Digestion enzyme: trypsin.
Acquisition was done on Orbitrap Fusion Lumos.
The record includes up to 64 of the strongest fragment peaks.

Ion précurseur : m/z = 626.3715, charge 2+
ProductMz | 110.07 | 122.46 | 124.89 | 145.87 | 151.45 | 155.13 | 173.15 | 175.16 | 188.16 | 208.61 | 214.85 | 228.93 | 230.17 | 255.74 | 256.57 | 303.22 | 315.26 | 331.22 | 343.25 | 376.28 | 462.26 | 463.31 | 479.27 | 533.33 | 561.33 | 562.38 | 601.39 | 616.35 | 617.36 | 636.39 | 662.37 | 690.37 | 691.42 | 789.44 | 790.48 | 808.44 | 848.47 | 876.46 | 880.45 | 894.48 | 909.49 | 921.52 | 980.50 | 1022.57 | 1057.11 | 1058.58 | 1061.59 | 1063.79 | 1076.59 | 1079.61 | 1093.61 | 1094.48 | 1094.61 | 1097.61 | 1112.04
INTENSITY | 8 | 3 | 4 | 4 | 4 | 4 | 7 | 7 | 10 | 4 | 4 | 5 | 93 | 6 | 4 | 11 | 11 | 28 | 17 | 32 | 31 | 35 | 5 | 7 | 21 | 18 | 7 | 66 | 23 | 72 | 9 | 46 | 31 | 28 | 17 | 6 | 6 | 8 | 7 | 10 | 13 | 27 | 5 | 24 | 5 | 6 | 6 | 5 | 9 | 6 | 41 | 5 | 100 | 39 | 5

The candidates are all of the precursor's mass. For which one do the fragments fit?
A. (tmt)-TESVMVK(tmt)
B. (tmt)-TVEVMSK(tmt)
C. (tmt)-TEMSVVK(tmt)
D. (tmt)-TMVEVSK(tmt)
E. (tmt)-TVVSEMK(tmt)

Best fit: D
Matches among the b and y ions: 4 for A, 6 for B, 4 for C, 11 for D and 4 for E.

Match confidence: 0.99
Peak labels:
  230.17 whole tag
  303.22 a1
  331.22 b1
  376.28 y1
  462.26 b2
  463.31 y2
  533.33 a3
  561.33 b3
  562.38 y3
  617.36 precursor-H2O²⁺
  662.37 a4
  690.37 b4
  691.42 y4
  789.44 b5
  790.48 y5
  921.52 y6